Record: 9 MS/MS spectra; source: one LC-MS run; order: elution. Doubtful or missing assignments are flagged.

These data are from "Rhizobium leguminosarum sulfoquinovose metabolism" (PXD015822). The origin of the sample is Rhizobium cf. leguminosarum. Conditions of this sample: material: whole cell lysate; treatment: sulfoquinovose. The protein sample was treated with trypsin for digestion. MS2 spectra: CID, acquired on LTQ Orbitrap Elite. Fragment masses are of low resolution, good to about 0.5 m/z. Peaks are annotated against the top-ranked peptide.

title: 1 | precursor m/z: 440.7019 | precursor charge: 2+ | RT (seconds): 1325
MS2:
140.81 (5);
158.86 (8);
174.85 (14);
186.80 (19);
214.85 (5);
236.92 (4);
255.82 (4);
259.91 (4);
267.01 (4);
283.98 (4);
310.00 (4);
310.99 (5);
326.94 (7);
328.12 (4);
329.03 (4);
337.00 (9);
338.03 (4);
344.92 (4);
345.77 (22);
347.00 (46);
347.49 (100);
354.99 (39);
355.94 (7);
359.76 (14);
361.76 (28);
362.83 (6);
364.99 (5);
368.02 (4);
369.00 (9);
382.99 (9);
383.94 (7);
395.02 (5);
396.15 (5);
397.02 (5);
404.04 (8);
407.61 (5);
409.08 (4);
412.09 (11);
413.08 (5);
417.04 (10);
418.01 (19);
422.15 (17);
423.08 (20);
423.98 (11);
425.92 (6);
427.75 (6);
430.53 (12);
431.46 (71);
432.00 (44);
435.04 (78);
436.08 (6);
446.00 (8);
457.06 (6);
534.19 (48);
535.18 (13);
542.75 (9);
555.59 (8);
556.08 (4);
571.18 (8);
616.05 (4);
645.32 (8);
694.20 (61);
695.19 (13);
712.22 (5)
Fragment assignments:
y1	174.85
y3	435.04
y4	534.19
y5	694.20
y5^2	347.49
y6^2	412.09
b2	186.80
b3	347.00
b4	446.00
y3-H2O	417.04
b3-H2O	329.03
a2	158.86
y3-NH3 or a4	418.01
p-H2O^2	431.46
y3 iso1	436.08
y4 iso1	535.18
y5 iso1	695.19
Proposed peptide: GEC(+57.02)VPYR
Assignment confidence: 90%
Alternatives: none
Molecular formula: C37H57N11O12S; Matched intensity: 56%; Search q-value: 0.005; Residues the ladder does not order: P5-Y6

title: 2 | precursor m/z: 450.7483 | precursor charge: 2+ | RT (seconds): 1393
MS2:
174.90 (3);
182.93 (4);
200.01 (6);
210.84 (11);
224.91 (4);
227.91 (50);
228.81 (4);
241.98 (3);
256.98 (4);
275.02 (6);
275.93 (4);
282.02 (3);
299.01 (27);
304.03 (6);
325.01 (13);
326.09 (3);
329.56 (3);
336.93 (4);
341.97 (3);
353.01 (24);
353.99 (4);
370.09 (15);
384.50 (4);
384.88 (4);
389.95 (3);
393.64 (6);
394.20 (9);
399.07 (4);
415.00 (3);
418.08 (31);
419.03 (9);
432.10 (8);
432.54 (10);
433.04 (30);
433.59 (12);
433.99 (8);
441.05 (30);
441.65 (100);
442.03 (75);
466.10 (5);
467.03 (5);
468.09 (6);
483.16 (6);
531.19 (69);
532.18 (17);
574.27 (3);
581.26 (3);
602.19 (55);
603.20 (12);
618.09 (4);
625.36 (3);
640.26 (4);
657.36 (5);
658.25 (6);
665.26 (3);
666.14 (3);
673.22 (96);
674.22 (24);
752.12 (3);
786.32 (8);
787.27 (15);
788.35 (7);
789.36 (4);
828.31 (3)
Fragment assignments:
y1	174.90
y2	304.03
y3	418.08
y4	531.19
y5	602.19
y6	673.22
y7	787.27
y7^2	394.20
b2	227.91
b3	299.01
b4	370.09
b5	483.16
b2-NH3	210.84
b3-NH3	282.02
b4-NH3	353.01
b5-NH3	466.10
a2	200.01
p-H2O^2	441.65
b4-NH3 iso1	353.99
y3 iso1	419.03
y4 iso1	532.18
y5 iso1	603.20
y6 iso1	674.22
y7 iso1	788.35
Proposed peptide: LNAALNER
Assignment confidence: 98%
Alternatives: none
Molecular formula: C37H65N13O13; Matched intensity: 66%; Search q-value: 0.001; Residues the ladder does not order: none

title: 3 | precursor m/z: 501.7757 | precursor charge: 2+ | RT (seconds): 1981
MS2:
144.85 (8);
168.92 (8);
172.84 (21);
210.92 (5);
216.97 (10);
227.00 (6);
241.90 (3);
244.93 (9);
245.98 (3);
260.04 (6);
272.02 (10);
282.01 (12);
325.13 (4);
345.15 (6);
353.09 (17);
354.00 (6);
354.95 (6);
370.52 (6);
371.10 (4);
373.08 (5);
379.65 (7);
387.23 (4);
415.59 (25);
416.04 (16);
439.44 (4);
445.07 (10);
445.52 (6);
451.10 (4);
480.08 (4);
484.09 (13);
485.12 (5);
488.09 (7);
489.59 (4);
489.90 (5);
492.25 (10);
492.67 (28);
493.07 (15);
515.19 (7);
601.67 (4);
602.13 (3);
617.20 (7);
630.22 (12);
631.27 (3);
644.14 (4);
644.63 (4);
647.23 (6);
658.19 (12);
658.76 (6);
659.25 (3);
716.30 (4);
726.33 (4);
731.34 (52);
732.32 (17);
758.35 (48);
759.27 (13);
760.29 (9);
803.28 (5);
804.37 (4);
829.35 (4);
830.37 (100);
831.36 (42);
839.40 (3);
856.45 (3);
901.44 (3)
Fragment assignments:
y2	260.04
y3	373.08
y5	617.20
y6	731.34
y7	830.37
y7^2	415.59
y8	901.44
b3	272.02
b6	630.22
b8	856.45
b5-NH3	484.09
b7-NH3	726.33
b8-NH3	839.40
p-H2O^2	492.67
b5-NH3 iso1	485.12
b6 iso1	631.27
y6 iso1	732.32
y7 iso1	831.36
Proposed peptide: TAVNDEILK
Assignment confidence: 90%
Alternatives: none
Molecular formula: C43H75N11O16; Matched intensity: 48%; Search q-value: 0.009; Residues the ladder does not order: D5-E6

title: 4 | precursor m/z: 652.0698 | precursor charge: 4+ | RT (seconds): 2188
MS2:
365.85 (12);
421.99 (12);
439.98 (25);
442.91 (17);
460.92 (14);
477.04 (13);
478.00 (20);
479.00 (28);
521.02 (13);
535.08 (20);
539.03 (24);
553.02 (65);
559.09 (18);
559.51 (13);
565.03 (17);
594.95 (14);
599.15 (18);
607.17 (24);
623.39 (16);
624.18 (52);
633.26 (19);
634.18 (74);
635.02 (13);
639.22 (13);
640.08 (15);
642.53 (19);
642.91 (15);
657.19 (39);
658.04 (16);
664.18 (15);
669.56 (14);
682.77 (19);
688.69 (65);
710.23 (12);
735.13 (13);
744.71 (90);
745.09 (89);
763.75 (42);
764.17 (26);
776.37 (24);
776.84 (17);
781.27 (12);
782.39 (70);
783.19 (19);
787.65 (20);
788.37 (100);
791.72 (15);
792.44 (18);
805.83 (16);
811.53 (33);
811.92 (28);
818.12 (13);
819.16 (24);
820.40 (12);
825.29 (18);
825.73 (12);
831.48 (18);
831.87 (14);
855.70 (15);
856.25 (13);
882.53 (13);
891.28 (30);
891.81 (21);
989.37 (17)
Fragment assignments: no ion series assigned
Proposed peptide: unknown

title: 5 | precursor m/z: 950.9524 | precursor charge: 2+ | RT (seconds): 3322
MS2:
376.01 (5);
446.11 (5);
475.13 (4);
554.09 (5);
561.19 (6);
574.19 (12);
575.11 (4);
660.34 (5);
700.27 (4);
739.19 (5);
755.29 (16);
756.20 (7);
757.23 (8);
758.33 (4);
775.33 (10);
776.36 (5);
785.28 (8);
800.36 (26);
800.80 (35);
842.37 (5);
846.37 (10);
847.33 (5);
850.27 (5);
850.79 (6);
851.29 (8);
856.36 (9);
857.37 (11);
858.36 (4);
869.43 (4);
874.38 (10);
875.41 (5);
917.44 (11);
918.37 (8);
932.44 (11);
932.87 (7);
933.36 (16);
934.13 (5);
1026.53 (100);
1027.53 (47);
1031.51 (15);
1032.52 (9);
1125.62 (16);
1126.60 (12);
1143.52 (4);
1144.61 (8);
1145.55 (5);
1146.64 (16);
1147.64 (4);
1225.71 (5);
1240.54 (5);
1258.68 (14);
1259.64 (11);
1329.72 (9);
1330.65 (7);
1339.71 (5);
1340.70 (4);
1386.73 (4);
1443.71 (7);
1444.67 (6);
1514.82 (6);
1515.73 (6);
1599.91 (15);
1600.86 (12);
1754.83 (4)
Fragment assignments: no ion series assigned
Proposed peptide: none found

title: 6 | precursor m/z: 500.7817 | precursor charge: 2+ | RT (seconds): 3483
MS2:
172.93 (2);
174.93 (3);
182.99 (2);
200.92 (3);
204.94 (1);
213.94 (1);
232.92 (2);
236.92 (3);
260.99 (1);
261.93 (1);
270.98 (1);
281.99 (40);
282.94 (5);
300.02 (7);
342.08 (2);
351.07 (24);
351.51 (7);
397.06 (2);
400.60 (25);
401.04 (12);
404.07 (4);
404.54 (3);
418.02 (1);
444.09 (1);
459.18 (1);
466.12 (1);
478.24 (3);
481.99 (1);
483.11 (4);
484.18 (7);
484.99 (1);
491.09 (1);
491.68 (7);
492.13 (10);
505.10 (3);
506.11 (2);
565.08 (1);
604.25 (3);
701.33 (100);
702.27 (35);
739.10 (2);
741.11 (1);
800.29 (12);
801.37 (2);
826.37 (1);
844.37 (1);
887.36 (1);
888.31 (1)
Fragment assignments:
y1	174.93
y4	505.10
y5	604.25
y6	701.33
y6^2	351.07
y7	800.29
y7^2	400.60
b2	200.92
b3	300.02
y6-H2O^2	342.08
b3-H2O	281.99
b5-H2O	478.24
a2	172.93
p-H2O^2	491.68
y4 iso1	506.11
y6 iso1	702.27
y7 iso1	801.37
Proposed peptide: ISVPVSWGR
Assignment confidence: 60%
Alternatives: ISVPVGWSR (25%)
The fragments do not clearly separate these candidates.

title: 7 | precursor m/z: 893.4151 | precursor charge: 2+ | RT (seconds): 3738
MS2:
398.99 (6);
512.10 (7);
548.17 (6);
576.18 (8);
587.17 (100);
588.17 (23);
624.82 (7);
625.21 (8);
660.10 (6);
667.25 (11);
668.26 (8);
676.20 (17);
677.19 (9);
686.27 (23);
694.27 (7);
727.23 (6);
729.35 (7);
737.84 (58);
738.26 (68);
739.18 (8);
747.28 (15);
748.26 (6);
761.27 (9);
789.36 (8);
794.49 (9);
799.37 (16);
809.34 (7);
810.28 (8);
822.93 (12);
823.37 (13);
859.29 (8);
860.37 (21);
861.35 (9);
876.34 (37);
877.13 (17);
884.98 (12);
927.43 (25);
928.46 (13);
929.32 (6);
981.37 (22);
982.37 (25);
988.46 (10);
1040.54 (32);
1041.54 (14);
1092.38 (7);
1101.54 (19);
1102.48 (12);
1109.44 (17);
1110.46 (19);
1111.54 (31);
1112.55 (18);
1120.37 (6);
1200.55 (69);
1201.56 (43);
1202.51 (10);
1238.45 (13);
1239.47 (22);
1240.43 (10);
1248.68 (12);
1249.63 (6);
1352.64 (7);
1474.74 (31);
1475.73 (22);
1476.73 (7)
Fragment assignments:
y7	667.25
y8	738.26
y9	809.34
y11	981.37
y12	1109.44
y13	1238.45
y14^2	676.20
b5	548.17
y12-NH3	1092.38
b11-H2O	1101.54
y8 iso1	739.18
b11-H2O iso1	1102.48
Proposed peptide: EGFTLEQGDAASFAGSAK
Assignment confidence: 90%
Alternatives: none
Molecular formula: C77H116N20O29; Matched intensity: 18%; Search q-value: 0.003; Residues the ladder does not order: E1-T4, G8-D9, S12-K18

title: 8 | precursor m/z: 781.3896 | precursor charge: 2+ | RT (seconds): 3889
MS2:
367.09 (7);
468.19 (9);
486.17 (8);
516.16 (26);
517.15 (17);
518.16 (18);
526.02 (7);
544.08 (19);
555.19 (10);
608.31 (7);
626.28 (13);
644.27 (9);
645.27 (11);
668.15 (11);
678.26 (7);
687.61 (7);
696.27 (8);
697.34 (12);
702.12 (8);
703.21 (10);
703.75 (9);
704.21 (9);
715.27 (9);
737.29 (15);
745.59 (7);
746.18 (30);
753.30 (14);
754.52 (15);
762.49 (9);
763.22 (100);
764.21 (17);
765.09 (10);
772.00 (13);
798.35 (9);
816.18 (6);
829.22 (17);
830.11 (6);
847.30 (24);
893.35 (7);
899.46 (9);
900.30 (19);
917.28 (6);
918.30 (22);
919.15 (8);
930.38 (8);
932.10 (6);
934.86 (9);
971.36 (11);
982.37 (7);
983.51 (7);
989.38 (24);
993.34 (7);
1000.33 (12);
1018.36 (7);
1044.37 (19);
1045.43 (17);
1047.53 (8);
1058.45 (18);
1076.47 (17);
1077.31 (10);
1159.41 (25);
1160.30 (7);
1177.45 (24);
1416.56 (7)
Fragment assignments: no ion series assigned
Proposed peptide: no confident match

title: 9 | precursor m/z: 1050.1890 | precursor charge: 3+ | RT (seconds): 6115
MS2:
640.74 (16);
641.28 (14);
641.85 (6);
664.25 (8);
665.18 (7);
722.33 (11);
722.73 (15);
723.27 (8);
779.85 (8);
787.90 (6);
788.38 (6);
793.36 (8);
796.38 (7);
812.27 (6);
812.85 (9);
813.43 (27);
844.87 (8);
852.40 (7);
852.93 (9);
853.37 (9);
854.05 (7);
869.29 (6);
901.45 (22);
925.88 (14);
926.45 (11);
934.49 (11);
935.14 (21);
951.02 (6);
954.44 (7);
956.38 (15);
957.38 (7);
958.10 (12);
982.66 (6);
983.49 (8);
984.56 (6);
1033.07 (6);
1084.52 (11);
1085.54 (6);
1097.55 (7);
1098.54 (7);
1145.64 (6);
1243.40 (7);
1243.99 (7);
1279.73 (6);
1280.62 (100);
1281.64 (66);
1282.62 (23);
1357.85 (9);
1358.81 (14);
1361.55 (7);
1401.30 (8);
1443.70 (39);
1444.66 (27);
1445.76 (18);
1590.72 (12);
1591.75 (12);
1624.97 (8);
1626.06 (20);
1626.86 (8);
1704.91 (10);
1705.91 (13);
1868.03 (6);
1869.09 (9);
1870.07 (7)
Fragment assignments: no ion series assigned
Proposed peptide: not identified